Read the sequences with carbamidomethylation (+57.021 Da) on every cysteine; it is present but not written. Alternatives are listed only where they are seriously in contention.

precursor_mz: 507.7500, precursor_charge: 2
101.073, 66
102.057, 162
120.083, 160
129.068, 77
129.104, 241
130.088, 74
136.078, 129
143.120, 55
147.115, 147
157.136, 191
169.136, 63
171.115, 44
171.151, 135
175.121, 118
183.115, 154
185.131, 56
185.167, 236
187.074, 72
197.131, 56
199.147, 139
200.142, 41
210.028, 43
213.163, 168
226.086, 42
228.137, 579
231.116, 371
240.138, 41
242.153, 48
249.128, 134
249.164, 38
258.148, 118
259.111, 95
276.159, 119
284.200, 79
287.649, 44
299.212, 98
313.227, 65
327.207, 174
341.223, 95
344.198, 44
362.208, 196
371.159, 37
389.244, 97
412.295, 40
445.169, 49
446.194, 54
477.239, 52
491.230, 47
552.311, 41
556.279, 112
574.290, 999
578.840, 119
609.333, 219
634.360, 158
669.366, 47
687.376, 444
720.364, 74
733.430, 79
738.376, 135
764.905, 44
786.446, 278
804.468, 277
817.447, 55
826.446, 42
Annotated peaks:
y1 +K	147.115
y2 +E	276.159
y3 +I	389.244
y4 +Y	552.311
y5 +G	609.333
y6 +E	738.376
y1-H2O	129.104
y1-NH3	130.088
y2-H2O	258.148
y6-H2O	720.364
b2-H2O	259.111
a1	102.057
a2	249.128
imm. F	120.083
imm. Y	136.078
Shortlist:
1. EFEGYIEK, 99%
Elemental formula: C47H67N9O16; Calculated monoisotopic mass: 1013.4706 Da; Share of listed intensity explained: 23%; Backbone bonds with an ion: 6 of 7

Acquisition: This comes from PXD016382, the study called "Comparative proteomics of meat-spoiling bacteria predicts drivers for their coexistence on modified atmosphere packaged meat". Sample conditions: material: bacterial cells; medium: meat simulation medium; time: exponential growth phase. The peptides come from proteins digested with trypsin. Tandem mass spectra were obtained on Q Exactive HF-X by means of HCD fragmentation.